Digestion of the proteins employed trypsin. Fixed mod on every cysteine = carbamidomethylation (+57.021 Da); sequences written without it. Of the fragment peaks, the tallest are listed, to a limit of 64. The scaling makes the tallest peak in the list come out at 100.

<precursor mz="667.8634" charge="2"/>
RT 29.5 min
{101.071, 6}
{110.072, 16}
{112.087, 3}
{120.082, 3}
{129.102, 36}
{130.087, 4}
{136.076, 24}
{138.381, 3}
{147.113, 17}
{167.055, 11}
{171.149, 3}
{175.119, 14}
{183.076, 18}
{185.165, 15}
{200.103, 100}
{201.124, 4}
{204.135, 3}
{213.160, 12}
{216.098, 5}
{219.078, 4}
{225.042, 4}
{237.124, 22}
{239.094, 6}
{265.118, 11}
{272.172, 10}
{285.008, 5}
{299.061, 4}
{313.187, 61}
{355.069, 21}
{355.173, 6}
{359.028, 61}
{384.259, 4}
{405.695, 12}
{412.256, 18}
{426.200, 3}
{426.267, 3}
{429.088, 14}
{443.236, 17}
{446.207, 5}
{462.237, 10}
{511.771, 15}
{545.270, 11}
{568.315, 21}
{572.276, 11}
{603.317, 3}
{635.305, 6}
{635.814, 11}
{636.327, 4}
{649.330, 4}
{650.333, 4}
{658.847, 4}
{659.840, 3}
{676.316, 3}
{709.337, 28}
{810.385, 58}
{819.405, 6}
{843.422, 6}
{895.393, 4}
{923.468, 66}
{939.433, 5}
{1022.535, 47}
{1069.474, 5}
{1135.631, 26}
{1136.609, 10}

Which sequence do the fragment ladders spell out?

Precursor (2+) at m/z 667.8634: neutral mass 1333.712 Da.

Reading the y ions from the C-terminus, with water plus a proton (19.018) as the start:
y1 175.119: +156.101 = R
y2 272.172: +97.053 = P
y4 443.236: +171.064 = possibly G + N
y5 572.276: +129.040 = E
y6 709.337: +137.061 = H
y7 810.385: +101.048 = T
y8 923.468: +113.083 = L/I
y9 1022.535: +99.067 = V
y10 1135.631: +113.096 = L/I
MH+ minus the last y ion: 199.09 = possibly A + Q

Beginning at a proton (1.007), read the b ions from the N-terminus:
b2 200.103: +199.096 = possibly A + Q
b3 313.187: +113.084 = L/I
b4 412.256: +99.069 = V

Reading, N- to C-terminus: {199.096}LVLTHE{171.064}PR (unresolved stretches are given as masses). L = Leu or Ile.

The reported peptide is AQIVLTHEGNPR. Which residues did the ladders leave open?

Gap 199.096 -> AQ (199.096)
Gap 171.064 -> GN (171.064)
Its calculated mass is 1333.710 Da, and the precursor gives 1333.712.

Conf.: firm
Peaks accounted for: 101.071: Q immonium, 110.072: H immonium, 112.087: R-NH3 immonium, 175.119: y1, 183.076: b2-NH3, 185.165: internal IV-CO, 200.103: b2, 213.160: internal IV, 272.172: y2, 313.187: b3, 355.173: y6²⁺, 384.259: a4, 405.695: y7²⁺, 412.256: b4, 443.236: y4, 462.237: y8²⁺, 511.771: y9²⁺, 568.315: y10²⁺, 572.276: y5, 709.337: y6, 810.385: y7, 923.468: y8, 1022.535: y9, 1135.631: y10